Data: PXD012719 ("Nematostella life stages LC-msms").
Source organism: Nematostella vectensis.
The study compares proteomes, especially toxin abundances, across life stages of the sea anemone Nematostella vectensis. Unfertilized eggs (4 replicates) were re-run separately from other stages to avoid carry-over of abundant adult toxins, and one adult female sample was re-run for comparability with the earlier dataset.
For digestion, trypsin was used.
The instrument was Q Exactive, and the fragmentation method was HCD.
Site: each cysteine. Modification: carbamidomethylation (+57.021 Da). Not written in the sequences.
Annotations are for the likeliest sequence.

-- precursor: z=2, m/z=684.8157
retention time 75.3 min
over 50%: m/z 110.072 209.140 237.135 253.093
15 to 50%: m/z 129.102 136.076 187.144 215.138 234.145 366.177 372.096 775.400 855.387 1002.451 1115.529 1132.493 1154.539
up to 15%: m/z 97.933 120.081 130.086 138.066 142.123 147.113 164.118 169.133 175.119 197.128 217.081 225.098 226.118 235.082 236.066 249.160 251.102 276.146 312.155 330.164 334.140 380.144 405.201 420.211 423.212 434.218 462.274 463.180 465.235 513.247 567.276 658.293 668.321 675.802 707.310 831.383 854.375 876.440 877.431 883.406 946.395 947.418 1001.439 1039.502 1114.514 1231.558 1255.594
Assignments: 110.07 is imm H | 120.08 is imm F | 129.10 is y1-H2O | 130.09 is y1-NH3 | 136.08 is imm Y | 147.11 is y1 | 209.14 is a2 | 234.15 is y2 | 237.14 is b2 | 334.14 is FGE internal | 380.14 is DYT internal | 405.20 is b3-H2O | 420.21 is y4 | 423.21 is b3 | 567.28 is y5 | 668.32 is y6 | 675.80 is p-H2O++ | 831.38 is y7 | 1132.49 is y9 | 1231.56 is y10
Ranking: {"HVWDYTFGESK": "99%"}
Modified residues: none
Chemical formula: C64H85N15O19
Monoisotopic mass: 1367.6146 Da
Precursor mass error: +1.6 ppm
Share of listed intensity explained: 43%
Bond coverage: 9 of 10
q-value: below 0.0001
Protein's organism: Nematostella vectensis
Measured neutral mass: 1367.617 Da
Residues whose order the peaks leave open: G8-E9
Further peaks fit a co-eluting peptide: ITDYTPSELAMK [z=2] - 215.14 is b2 | 330.16 is b3 | 462.27 is y4 | 775.40 is y7 | 1154.54 is y10